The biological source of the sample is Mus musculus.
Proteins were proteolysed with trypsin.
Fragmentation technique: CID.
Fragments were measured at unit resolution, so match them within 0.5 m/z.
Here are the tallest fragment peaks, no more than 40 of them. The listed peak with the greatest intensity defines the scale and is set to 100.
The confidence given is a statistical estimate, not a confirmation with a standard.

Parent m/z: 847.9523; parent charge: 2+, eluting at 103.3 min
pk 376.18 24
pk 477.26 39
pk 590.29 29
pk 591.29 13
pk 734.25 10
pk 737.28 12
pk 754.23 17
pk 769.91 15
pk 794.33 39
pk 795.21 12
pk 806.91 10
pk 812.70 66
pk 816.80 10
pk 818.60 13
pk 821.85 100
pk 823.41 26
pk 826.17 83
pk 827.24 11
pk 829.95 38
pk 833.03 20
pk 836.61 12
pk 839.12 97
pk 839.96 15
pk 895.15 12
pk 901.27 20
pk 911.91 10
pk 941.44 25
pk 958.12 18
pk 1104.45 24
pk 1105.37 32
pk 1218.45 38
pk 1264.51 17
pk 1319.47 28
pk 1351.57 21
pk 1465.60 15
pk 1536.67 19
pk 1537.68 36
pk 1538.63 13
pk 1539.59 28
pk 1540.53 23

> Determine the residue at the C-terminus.
Lysine, K.

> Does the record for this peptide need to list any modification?
Yes, this peptide carries a TMT 6/10/11-plex tag on the N-terminus, carbamidomethylation on C3 and a TMT 6/10/11-plex tag on K10.

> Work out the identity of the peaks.
precursor-H2O++ 839.12, y5+ 794.33, y2+ 477.26, b8+ 1218.45, b7+ 1105.37, y3+ 590.29, b9+ 1319.47, y6+ 941.44, y1+ 376.18, y7+ 1104.45, y9+ 1351.57, b5+ 901.27, b4+ 754.23, y8+ 1264.51, y5+ iso1 795.21, y4+ or b4-NH3+ 737.28

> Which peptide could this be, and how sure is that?
(tmt)-NSC(cam)YFGFITK(tmt)
Reliability: near certain

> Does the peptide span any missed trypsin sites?
The peptide contains none.

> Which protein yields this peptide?
C-Jun-amino-terminal kinase-interacting protein 2 (Mapk8ip2, Q9ERE9), residues 772 to 781.